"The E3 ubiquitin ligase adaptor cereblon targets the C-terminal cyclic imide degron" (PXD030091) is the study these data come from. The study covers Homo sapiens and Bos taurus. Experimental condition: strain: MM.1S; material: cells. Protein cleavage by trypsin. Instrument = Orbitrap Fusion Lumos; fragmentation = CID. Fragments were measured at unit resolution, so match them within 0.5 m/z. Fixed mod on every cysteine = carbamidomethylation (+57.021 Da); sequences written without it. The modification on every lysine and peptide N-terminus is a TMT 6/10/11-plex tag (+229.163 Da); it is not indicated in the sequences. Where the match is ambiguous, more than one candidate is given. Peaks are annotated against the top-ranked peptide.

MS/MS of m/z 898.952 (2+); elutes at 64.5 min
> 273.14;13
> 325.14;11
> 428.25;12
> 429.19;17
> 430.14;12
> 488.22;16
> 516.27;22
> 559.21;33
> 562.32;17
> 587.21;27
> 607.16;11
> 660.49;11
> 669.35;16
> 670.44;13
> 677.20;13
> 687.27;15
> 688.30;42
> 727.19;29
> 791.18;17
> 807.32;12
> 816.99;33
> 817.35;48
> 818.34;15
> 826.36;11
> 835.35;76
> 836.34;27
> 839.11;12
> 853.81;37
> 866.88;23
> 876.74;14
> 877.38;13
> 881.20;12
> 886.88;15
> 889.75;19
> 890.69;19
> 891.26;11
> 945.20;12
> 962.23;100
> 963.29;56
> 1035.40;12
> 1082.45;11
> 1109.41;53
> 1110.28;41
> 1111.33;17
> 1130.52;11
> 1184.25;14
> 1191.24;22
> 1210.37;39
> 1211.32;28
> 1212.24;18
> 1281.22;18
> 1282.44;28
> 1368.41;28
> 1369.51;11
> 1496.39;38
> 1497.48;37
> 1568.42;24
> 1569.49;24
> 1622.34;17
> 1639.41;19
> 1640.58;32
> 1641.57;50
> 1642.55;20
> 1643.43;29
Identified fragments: y8 at 962.23, y9 at 1109.41, y10 at 1210.37, y11 at 1281.22, y12 at 1368.41, y14 at 1496.39, b3 at 429.19, b4 at 516.27, b5 at 587.21, b6 at 688.30, b7 at 835.35, y8-NH3 at 945.20, b7-H2O at 817.35, a1 at 273.14, a4 at 488.22, a5 at 559.21, a7 at 807.32, parent-H2O 2+ at 889.75, b7-H2O 13C at 818.34, b7 13C at 836.34, y8 13C at 963.29, y9 13C at 1110.28, y10 13C at 1211.32, y12 13C at 1369.51, y14 13C at 1497.48
Call: AGASATFPMQCSALR
Certainty: 0.99
Mods: only the fixed ones
Formula: C73[13C]4H126N21[15N]O23S2
Intensity explained: 53%
Precursor neutral mass: 1795.889 Da
Cleavage: one end was not made by the enzyme